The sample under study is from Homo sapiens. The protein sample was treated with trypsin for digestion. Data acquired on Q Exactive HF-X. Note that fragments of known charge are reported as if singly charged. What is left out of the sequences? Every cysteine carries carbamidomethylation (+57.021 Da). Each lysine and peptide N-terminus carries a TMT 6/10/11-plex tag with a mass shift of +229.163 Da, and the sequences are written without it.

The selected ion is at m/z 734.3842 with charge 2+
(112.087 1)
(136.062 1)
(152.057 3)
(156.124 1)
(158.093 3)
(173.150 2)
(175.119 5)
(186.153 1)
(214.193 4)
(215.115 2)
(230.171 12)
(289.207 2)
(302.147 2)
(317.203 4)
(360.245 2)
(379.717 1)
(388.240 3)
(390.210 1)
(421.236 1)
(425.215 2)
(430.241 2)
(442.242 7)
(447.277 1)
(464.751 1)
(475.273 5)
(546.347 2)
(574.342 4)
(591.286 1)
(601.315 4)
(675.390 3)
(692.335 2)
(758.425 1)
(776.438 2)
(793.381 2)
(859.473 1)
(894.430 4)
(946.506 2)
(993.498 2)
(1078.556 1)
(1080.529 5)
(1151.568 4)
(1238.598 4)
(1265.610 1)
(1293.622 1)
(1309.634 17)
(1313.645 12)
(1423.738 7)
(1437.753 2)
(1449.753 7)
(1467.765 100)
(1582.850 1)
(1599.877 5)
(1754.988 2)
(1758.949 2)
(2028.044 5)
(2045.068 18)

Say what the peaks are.
175.119: y1, 390.210: y4, 591.286: y6, 692.335: y7, 793.381: y8, 894.430: y9, 993.498: y10, 1080.529: y11, 1151.568: y12, 317.203: b1, 388.240: b2, 475.273: b3, 574.342: b4, 675.390: b5, 776.438: b6, 1078.556: b9, 158.093: y1-NH3, 215.115: y2-NH3, 302.147: y3-NH3, 758.425: b6-H2O, 859.473: b7-H2O, 946.506: b8-H2O, 289.207: a1, 360.245: a2, 447.277: a3, 546.347: a4, 1467.765: parent, 112.087: imm R-NH3, 230.171: whole tag

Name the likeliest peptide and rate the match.
1) SASVTTTSNASGR (very strong, 99%)

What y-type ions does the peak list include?
y1, y4, y6, y7, y8, y9, y10, y11 and y12.